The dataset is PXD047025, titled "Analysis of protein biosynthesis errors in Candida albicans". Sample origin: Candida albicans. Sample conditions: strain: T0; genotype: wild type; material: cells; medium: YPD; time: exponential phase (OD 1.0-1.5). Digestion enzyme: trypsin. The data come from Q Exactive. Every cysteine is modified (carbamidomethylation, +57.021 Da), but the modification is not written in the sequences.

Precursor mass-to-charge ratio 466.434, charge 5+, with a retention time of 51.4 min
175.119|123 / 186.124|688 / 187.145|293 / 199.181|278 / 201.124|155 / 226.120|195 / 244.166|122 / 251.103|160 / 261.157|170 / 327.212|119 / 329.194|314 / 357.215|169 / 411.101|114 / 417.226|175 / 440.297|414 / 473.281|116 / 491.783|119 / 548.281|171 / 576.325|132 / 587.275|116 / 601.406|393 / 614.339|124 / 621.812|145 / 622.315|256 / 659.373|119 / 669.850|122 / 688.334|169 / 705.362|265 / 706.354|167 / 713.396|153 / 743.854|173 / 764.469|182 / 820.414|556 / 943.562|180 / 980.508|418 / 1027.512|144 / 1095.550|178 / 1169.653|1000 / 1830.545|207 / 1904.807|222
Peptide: NVLDKICDQFDFKDSNKNK
Confidence: probable
Modified residues: only the fixed ones; Explained intensity: 27%; Bond coverage: 6 of 18
Interpreted peaks: a(2) = 186.12, y(2) = 261.16, internal LDK = 357.22, y(7)^2 = 417.23, y(9)^2 = 548.28, y(10)^2 = 621.81, y(6)-17 = 688.33, y(6) = 705.36, y(8) = 980.51, y(9) = 1095.55